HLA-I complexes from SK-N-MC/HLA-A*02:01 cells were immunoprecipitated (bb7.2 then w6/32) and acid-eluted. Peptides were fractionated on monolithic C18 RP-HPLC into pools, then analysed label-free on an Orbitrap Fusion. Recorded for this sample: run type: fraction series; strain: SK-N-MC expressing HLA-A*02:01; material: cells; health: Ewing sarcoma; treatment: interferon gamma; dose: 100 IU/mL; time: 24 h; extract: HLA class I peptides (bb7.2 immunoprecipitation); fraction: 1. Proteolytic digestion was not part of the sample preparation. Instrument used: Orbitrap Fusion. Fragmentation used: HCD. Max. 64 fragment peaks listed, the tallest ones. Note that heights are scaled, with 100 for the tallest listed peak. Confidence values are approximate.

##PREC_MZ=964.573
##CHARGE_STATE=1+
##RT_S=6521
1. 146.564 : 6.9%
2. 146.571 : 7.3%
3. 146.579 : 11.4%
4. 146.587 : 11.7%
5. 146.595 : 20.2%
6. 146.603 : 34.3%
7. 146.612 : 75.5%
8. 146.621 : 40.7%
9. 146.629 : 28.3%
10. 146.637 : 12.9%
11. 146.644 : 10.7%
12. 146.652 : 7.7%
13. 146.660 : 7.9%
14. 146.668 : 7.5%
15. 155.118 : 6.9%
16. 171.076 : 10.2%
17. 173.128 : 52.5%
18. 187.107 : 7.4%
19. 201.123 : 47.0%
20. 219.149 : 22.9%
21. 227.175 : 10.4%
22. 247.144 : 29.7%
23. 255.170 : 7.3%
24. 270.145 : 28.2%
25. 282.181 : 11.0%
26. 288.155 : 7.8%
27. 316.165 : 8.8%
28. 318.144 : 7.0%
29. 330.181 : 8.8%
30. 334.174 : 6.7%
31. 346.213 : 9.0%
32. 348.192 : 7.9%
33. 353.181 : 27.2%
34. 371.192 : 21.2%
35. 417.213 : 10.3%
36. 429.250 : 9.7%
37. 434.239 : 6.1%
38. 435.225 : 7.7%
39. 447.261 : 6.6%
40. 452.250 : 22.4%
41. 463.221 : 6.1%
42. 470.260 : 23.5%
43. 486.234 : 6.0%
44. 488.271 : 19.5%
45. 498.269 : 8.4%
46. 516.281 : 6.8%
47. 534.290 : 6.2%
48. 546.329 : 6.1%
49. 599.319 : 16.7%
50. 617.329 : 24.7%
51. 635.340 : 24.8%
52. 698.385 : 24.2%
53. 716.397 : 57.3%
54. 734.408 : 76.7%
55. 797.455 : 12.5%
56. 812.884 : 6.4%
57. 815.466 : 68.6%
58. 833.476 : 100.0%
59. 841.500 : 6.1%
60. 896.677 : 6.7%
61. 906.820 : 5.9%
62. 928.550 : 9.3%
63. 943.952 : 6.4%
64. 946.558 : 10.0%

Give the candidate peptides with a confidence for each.
SLSTVFVVL
Assignment confidence: 0.99
Competing matches: none

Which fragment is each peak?
173.128 = a2 | 201.123 = b2 | 219.149 = int(VF-CO) | 247.144 = int(VF) | 288.155 = b3 | 330.181 = int(TVF-H2O) | 346.213 = int(VFV) | 348.192 = int(TVF) | 371.192 = b4-H2O | 435.225 = int(STVF) | 447.261 = int(TVFV) | 470.260 = b5-H2O | 488.271 = b5 | 617.329 = b6-H2O | 635.340 = b6 | 716.397 = b7-H2O | 734.408 = b7 | 815.466 = b8-H2O | 833.476 = b8 | 946.558 = parent-H2O

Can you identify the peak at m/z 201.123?
At m/z 201.123: b2, corresponding to the first 2 residues (SL), charge 1+.